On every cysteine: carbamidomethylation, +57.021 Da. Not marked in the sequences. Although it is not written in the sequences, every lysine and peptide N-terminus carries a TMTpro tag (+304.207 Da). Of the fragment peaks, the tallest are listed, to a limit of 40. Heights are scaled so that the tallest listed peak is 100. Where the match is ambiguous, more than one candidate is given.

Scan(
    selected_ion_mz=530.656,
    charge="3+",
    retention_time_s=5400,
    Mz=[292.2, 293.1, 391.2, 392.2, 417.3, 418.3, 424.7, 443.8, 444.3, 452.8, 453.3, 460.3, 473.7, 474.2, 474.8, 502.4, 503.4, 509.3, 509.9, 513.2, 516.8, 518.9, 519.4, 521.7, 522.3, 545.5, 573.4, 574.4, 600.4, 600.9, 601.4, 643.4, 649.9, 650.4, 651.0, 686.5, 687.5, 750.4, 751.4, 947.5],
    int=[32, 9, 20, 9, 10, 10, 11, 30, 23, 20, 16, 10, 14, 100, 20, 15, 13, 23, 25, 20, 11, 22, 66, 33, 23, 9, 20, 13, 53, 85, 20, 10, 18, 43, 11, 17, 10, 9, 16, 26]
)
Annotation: y4 (502.4), y5 +A (573.4), y6 +L (686.5), y10^2+ (522.3), b1 +L (418.3), b6^2+ (452.8), b7^2+ +L (509.3), a2 (519.4)
Assignment: LEGQTALATLLR
Probability correct: 0.90
Matched intensity: 21%; Bonds covered: 5 of 11; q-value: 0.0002; Protein: Putative cytochrome P450 hydroxylase (KY5_3296c, A0A291QA44); Protein positions: 387-398; Measured neutral mass: 1588.946 Da; Stretches of unproven order: G3-A6, T9-R12

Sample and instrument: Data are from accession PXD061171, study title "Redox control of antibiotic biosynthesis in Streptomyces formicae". Derived from Streptomyces formicae. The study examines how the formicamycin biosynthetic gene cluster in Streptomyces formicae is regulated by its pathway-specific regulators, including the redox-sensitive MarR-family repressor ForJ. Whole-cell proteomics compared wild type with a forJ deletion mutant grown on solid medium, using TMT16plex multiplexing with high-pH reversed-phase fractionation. Sample details: material: whole-cell biomass; medium: SFM agar; time: 5 days growth. Proteins were proteolysed with trypsin. MS2 spectra: CID, acquired on Orbitrap Eclipse. MS2 resolution: low (0.5 m/z tolerance).